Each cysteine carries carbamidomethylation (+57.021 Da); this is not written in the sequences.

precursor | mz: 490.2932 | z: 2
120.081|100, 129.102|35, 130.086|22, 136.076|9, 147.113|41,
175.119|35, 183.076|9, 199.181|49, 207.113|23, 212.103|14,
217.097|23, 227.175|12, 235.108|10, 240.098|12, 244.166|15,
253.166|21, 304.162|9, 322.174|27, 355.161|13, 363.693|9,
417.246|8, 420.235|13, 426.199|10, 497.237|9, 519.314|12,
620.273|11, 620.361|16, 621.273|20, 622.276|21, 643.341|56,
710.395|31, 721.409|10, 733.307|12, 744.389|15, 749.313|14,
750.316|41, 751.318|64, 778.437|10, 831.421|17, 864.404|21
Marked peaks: 175.119 (y1), 253.166 (b2-NH3), 710.395 (y6)
Top candidate: LRPNIPNR
Match probability: 90%
Molecular formula: C42H74N16O11
Theoretical neutral mass: 978.5723 Da
Error: -0.5 ppm
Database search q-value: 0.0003
Protein's organism: Homo sapiens
Observed mass: 978.572 Da

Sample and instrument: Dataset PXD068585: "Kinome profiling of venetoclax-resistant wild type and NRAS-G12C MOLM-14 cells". In terms of species, the sample is from Homo sapiens. The study asks how acute myeloid leukemia cells become resistant to venetoclax and gilteritinib, with RAS pathway stimulation as the suspected cause. Kinome profiling by multiplexed kinase inhibitor bead enrichment compared MOLM-14 cells with wild type or G12C-mutant NRAS, either treatment-naive or venetoclax resistant. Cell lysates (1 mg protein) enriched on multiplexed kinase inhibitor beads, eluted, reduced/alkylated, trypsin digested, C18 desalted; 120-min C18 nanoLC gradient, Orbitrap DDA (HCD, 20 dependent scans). Sample details: strain: MOLM-14; material: cells; genotype: NRAS G12C; extract: multiplexed kinase inhibitor bead enrichment. The protease here was trypsin. Fragmentation: HCD; instrument: Q Exactive HF.